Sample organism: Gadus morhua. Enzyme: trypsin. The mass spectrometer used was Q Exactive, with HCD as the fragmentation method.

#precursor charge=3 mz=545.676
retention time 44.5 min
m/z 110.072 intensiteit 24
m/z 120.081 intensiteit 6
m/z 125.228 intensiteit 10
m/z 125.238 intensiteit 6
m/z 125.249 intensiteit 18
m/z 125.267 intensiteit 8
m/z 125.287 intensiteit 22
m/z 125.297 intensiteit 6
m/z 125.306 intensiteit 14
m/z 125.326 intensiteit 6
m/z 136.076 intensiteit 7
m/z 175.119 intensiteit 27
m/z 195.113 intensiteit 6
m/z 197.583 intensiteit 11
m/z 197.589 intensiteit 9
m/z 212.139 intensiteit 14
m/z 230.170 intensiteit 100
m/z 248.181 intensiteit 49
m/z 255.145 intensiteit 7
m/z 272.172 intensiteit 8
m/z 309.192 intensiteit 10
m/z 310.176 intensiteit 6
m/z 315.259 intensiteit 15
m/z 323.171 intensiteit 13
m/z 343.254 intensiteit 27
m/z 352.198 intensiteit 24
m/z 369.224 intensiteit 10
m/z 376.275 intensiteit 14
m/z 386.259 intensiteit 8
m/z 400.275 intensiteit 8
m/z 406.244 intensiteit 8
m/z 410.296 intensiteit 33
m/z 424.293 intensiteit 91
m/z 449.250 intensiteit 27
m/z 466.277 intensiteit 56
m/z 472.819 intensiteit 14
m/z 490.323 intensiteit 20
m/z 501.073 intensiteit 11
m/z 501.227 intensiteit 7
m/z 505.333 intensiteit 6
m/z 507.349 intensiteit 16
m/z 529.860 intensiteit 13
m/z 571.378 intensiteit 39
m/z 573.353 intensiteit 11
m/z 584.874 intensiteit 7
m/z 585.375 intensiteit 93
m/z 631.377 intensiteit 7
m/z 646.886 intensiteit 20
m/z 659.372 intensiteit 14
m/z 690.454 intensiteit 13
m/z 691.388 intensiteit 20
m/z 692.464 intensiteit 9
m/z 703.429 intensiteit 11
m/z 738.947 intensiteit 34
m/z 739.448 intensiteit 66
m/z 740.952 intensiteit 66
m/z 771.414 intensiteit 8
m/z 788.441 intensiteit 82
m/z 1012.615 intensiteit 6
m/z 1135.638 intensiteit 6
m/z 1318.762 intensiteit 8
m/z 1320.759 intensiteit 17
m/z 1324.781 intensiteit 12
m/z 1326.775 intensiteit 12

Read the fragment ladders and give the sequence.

Precursor record: m/z 545.676 | charge 3+ | neutral mass 1634.006 Da.

Series: y; read from: C-terminus; start: water plus a proton (19.018):
y1 175.119: +156.101 = R
y2 272.172: +97.053 = P
y3 369.224: +97.052 = P
y4 466.277: +97.053 = P
y6 691.388: +225.111 = tentatively P + Q, order unknown
y7 788.441: +97.053 = P
From the end of the y ladder to the whole peptide (MH+): 846.57 = a gap, left open

b series | from N-terminus | start H+ (1.007):
b1 343.254: +342.247 = L/I with the terminal +229.16
b2 490.323: +147.069 = F

Across the two ladders, b 490.323 to the complement of y 788.441: 357.26 = K(+229.16)

From these steps alone: (tmt)-LFK(tmt)P<225.111>PPPR. Any L could be I.

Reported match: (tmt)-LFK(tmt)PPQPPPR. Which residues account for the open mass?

Gap 225.111 -> PQ (225.111)
Total: 1634.007 Da calculated, 1634.006 Da from the precursor.

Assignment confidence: near certain
Matched peaks:
y1 175.12
y2 272.17
y3 369.22
y4 466.28
y6 691.39
y7 788.44
y8²⁺ 573.35
y9²⁺ 646.89
b1 343.25
b2 490.32
b3²⁺ 424.29
b4²⁺ 472.82
b6²⁺ 585.38
y2-NH3 255.15
y3-NH3 352.20
y4-NH3 449.25
y7-NH3 771.41
a1 315.26
int PP 195.11
int PPQ 323.17
int FK(tmt) 505.33
immonium F 120.08
cleaved tag 230.17